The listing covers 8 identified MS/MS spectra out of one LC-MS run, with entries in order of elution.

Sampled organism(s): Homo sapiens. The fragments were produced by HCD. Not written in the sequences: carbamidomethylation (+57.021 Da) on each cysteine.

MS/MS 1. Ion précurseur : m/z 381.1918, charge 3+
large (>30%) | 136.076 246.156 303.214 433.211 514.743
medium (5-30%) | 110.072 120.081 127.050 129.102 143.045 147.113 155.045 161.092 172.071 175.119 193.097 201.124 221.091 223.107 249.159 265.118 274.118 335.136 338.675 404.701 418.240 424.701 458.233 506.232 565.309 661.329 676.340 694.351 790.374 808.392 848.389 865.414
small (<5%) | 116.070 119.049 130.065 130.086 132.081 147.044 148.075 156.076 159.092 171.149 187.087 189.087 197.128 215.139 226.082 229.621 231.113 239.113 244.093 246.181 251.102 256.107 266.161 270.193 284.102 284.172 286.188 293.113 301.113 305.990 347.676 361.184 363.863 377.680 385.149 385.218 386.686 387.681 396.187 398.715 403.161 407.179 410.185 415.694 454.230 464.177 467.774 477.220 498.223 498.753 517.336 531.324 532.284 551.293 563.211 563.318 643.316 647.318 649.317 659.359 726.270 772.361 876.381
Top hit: IYGNEFDKR
Reliability: high, 99%
Error: -2.5 ppm
Bonds covered: 8 of 8
Protein's organism: Homo sapiens
Annotated peaks:
ion	m/z
imm. Y	136.076
y(2)	303.214
y(8)++	514.743
y(7)++	433.211
y(1)	175.119
y(4)	565.309
y(7)	865.414
imm. F	120.081
y(5)	694.351
a(2)	249.159
y(6)	808.392
y(6)++	404.701
y(7)-NH3	848.389
internal-GN	172.071
y(3)	418.240
internal-YG	221.091
y(5)-H2O++	338.675
y(7)-NH3++	424.701
y(8)-NH3++	506.232
internal-YGN	335.136
y(5)-H2O	676.340
internal-YG-CO	193.097
internal-GNE	301.113
y(6)-NH3++	396.187
y(5)++	347.676
internal-NE	244.093
internal-YGNE	464.177
internal-NE-H2O	226.082
y(2)-NH3	286.188

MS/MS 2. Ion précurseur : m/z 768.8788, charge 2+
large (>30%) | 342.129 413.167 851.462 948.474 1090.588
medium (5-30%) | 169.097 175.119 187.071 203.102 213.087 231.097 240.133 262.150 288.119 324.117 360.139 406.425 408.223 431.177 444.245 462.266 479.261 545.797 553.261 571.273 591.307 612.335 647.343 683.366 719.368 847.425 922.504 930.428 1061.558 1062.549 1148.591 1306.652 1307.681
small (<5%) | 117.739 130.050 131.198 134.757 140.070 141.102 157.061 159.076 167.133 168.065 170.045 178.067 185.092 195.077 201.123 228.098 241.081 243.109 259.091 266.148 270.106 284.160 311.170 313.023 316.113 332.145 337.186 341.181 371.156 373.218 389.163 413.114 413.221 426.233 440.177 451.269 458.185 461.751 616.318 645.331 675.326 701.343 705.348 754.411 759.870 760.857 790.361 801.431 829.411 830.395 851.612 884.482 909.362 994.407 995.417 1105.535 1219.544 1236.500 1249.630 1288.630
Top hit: TEGTSLTQQESLSR
Reliability: high, 99%
Error: +0.2 ppm
Bonds covered: 11 of 13
Protein's organism: Homo sapiens
Annotated peaks:
ion	m/z
y(8)	948.474
y(10)	1148.591
b(2)	231.097
y(12)	1306.652
a(2)	203.102
y(6)	719.368
y(9)	1061.558
y(7)	847.425
y(4)	462.266
y(5)	591.307
y(1)	175.119
b(2)-H2O	213.087
b(6)-H2O	571.273
y(2)	262.150
b(3)	288.119
b(5)-H2O	458.185
precursor-H2O++	759.870
y(7)-NH3	830.395
y(7)-H2O	829.411
b(4)	389.163
b(3)-H2O	270.106
y(11)	1249.630
y(11)-H2O++	616.318
b(4)-H2O	371.156

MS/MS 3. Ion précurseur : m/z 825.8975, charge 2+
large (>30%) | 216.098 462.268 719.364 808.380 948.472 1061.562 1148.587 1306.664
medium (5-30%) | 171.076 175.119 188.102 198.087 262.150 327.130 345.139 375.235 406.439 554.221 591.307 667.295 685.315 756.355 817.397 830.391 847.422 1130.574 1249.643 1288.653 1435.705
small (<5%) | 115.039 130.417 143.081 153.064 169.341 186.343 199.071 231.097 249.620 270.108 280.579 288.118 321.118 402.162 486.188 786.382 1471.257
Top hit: NTEGTSLTQQESLSR
Reliability: high, 99%
Error: -3.2 ppm
Bonds covered: 13 of 14
Protein's organism: Homo sapiens
Annotated peaks:
ion	m/z
y(8)	948.472
y(10)	1148.587
y(12)	1306.664
b(2)	216.098
y(9)	1061.562
y(4)	462.268
y(6)	719.364
y(7)	847.422
y(13)	1435.705
y(5)	591.307
y(11)	1249.643
a(2)	188.102
y(2)	262.150
b(2)-H2O	198.087
b(3)-H2O	327.130
y(3)	375.235
y(1)	175.119
b(3)	345.139
y(12)-H2O	1288.653
y(7)-NH3	830.391
b(7)-H2O	685.315
precursor-NH3++	817.397
y(10)-H2O	1130.574
internal-TEG	288.118
internal-TEG-H2O	270.108
b(4)	402.162
b(5)-NH3	486.188
b(2)-NH3	199.071
internal-TE	231.097

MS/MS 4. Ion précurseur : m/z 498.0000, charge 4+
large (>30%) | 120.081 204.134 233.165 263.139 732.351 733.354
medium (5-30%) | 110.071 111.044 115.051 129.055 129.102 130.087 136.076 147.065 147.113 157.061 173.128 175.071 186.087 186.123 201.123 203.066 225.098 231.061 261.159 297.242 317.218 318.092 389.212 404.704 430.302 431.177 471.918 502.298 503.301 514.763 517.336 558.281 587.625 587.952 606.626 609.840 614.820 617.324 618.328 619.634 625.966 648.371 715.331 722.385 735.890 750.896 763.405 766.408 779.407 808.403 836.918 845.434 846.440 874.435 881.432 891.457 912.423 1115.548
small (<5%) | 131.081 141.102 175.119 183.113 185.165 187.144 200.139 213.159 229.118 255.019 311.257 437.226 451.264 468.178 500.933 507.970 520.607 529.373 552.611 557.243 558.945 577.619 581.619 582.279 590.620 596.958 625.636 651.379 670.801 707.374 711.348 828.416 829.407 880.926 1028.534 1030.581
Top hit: NISDDSKISHQDMSLLGK picked at isotope +1
Reliability: fairly high, 85%
Bonds covered: 13 of 17
Protein's organism: Homo sapiens
Annotated peaks:
ion	m/z
y(2)	204.134
y(10)++	558.281
y(1)-H2O	129.102
y(11)++	614.820
y(3)	317.218
y(9)++	514.763
y(1)	147.113
y(5)	517.336
internal-SDD	318.092
y(7)	763.405
y(8)	891.457
y(16)++ isotope	881.432
y(16)+++	587.625
y(1)-NH3	130.087
y(2)-H2O	186.123
imm. H	110.071
y(4)	430.302
y(6)	648.371
y(8)-NH3	874.435
b(17)-H2O++	912.423
y(13)++	722.385
internal-ISDD	431.177
y(10)	1115.548
y(15)-H2O++	828.416
y(9)	1028.534
y(16)++	880.926
b(8)++	437.226
b(12)++	670.801
a(2)	200.139

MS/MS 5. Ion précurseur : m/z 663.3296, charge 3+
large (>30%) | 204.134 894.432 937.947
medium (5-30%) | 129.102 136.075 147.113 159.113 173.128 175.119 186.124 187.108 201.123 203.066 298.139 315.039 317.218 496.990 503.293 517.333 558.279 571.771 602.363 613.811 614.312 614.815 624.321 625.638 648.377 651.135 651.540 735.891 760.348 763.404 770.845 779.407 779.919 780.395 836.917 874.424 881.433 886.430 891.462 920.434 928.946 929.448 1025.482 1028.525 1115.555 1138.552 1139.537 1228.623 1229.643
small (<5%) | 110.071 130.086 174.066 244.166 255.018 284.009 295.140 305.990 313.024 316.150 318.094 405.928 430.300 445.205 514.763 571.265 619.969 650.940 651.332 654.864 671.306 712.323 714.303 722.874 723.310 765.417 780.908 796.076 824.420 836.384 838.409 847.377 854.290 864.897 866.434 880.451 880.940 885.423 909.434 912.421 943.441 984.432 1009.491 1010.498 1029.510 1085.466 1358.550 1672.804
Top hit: NISDDSKISHQDMSLLGK
Reliability: high, 99%
Error: -0.5 ppm
Bonds covered: 12 of 17
Protein's organism: Homo sapiens
Annotated peaks:
ion	m/z
y(2)	204.134
y(10)	1115.555
y(3)	317.218
y(1)-H2O	129.102
y(3)++	159.113
y(17)-NH3++ isotope	929.448
y(2)-NH3	187.108
y(17)-NH3++	928.946
y(8)	891.462
y(1)	147.113
y(6)	648.377
y(9)	1028.525
y(11)	1228.623
y(11)++	614.815
y(10)++	558.279
y(5)	517.333
b(7)	760.348
y(2)-H2O	186.124
y(7)	763.404
b(14)-H2O++	770.845
y(8)-NH3	874.424
b(3)-NH3	298.139
y(9)-H2O	1010.498
y(1)-NH3	130.086
internal-ISD	316.150
b(15)++	836.384
imm. H	110.071
b(9)-NH3	943.441
b(17)-H2O++	912.421
internal-SDD	318.094
y(4)	430.300
y(9)++	514.763
y(16)++	880.940

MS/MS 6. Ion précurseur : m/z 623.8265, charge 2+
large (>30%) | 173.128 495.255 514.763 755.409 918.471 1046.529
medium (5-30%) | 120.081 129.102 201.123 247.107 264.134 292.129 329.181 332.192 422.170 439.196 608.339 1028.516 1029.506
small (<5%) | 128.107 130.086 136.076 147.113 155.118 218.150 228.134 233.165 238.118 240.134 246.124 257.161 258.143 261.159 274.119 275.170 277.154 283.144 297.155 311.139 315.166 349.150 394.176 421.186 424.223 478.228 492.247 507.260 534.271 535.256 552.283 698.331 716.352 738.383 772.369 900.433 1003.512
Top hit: TVQYFIYGQK
Reliability: high, 99%
Error: -0.7 ppm
Bonds covered: 8 of 9
Protein's organism: Homo sapiens
Annotated peaks:
ion	m/z
a(2)	173.128
y(4)	495.255
y(7)	918.471
y(8)	1046.529
y(6)	755.409
b(2)	201.123
y(8)-NH3	1029.506
y(3)	332.192
y(5)	608.339
b(3)	329.181
imm. F	120.081
y(1)-H2O	129.102
internal-QY-CO	264.134
internal-QYF	439.196
internal-QY	292.129
y(1)	147.113
imm. Y	136.076
internal-VQ	228.134
internal-YGQ	349.150
internal-YF	311.139
internal-YFI	424.223
y(2)-NH3	258.143
internal-FI-CO	233.165
y(2)	275.170
y(4)-NH3	478.228
y(1)-NH3	130.086
b(4)	492.247
y(2)-H2O	257.161
y(3)-NH3	315.166
internal-QYFI	552.283
internal-YF-CO	283.144
y(6)-NH3	738.383
internal-FI	261.159
internal-IY	277.154

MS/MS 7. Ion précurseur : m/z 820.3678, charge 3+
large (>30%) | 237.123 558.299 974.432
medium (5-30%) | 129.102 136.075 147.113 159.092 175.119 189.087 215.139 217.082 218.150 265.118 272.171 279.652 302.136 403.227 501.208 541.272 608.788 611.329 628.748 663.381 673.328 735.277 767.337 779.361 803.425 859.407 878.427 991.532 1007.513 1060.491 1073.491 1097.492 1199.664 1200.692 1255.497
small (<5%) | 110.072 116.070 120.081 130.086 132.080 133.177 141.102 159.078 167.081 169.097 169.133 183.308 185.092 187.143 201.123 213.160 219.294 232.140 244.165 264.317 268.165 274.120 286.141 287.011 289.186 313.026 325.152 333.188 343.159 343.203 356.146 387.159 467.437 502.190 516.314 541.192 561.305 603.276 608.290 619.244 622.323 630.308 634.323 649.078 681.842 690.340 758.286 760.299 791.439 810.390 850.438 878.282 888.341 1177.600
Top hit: SEEGPEEEPSTTLVDWDPQTGR
Reliability: fairly high, 90%
Error: +1.8 ppm
Bonds covered: 10 of 21
Protein's organism: Homo sapiens
Annotated peaks:
ion	m/z
y(5)	558.299
y(8)	974.432
y(7)	859.407
y(9)	1073.491
y(6)	673.328
imm. W	159.092
b(12)-H2O	1255.497
y(5)++	279.652
b(2)	217.082
y(1)	175.119
y(5)-NH3	541.272
a(2)	189.087
b(7)	758.286
internal-PEE	356.146
y(3)	333.188
internal-PST	286.141
y(2)	232.140

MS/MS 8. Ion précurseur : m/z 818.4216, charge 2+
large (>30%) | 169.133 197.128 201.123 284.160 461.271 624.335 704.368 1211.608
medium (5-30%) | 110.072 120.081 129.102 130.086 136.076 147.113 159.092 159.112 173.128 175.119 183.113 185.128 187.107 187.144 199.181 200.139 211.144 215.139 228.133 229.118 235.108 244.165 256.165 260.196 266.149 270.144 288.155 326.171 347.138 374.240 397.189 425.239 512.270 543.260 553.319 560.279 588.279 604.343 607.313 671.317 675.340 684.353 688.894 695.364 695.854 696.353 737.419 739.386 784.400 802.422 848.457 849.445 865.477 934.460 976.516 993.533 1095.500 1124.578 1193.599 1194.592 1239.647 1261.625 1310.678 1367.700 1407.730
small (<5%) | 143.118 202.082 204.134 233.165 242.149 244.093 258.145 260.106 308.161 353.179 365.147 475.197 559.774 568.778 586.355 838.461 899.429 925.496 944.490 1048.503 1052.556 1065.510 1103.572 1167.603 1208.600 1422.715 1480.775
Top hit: DLPVSMQQIYSNLK
Reliability: high, 99%
Error: -3.1 ppm
Bonds covered: 12 of 13
Protein's organism: Homo sapiens
Annotated peaks:
ion	m/z
y(10)	1211.608
internal-PV-CO	169.133
y(12)++	704.368
a(2)	201.123
internal-PV	197.128
y(5)	624.335
internal-PVS	284.160
y(4)	461.271
y(8)	993.533
y(7)	865.477
y(9)	1124.578
b(3)	326.171
y(6)	737.419
b(2)	229.118
y(1)	147.113
y(11)	1310.678
y(1)-H2O	129.102
y(12)	1407.730
internal-PVS-H2O	266.149
y(8)-NH3	976.516
y(3)	374.240
internal-PVSMQ	543.260
y(12)-H2O++	695.364
imm. Y	136.076
y(1)-NH3	130.086
y(12)-NH3++ isotope	696.353
y(2)	260.196
internal-NL	228.133
y(7)-NH3	848.457
y(12)-NH3++	695.854
internal-PVSMQQ	671.317
y(10)-NH3	1194.592
internal-VS	187.107
y(10)-H2O	1193.599
b(5)	512.270
y(5)-NH3	607.313
internal-LP	211.144
internal-NL-CO	200.139
b(4)	425.239
internal-SMQ	347.138
internal-VS-CO	159.112
internal-SN	202.082
internal-MQ	260.106
b(8)	899.429
internal-QI	242.149
internal-SMQQ	475.197
b(3)-H2O	308.161
internal-YSN	365.147